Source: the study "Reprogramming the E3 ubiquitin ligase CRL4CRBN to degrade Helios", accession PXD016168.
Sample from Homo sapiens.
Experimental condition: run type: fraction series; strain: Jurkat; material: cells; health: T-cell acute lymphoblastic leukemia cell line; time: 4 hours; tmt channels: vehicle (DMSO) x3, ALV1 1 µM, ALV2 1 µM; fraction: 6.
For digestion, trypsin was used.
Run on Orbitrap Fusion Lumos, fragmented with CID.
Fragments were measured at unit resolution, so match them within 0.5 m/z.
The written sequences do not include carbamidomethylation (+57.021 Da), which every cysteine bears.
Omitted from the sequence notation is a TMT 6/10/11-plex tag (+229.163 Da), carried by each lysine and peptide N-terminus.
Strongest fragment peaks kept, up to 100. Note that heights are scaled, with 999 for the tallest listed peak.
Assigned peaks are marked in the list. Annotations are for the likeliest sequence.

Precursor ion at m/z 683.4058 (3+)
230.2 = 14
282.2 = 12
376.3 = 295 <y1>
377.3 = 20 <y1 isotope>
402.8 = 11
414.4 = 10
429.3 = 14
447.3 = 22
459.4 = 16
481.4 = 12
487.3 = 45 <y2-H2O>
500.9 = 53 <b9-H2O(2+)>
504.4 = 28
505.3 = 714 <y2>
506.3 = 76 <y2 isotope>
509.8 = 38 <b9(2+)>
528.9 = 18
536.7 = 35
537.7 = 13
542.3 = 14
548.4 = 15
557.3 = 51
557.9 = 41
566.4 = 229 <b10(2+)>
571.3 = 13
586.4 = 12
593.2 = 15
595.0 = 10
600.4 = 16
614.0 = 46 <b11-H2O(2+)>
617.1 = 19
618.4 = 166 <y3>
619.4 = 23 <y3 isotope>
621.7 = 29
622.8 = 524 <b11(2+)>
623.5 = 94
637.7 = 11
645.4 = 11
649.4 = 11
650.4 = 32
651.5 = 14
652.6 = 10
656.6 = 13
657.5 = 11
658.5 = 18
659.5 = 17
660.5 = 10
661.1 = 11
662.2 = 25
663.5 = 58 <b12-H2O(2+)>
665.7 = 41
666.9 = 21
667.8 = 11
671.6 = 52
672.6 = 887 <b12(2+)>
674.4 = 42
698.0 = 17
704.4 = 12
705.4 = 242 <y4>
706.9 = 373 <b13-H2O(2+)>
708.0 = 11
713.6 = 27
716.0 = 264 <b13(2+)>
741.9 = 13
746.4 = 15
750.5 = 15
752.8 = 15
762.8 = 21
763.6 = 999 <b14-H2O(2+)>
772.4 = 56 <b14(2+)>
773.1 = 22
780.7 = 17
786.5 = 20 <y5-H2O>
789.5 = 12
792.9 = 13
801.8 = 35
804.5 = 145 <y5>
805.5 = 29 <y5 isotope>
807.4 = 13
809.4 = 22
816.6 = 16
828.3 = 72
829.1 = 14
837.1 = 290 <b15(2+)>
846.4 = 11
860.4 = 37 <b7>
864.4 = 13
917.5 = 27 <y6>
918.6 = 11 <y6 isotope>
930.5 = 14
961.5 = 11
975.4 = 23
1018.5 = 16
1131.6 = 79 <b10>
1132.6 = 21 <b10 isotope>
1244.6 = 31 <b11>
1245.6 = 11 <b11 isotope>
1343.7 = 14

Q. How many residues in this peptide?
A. The peptide has 16 residues.

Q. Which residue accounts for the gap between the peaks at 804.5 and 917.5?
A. A gap of 113.0 fits leucine or isoleucine (L/I), residue mass 113.1.

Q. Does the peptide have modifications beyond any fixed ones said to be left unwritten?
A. No.

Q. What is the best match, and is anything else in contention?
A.
- IASSSANTGLIVSLEK [99%]

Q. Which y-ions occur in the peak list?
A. y1, y2, y3, y4, y5 and y6.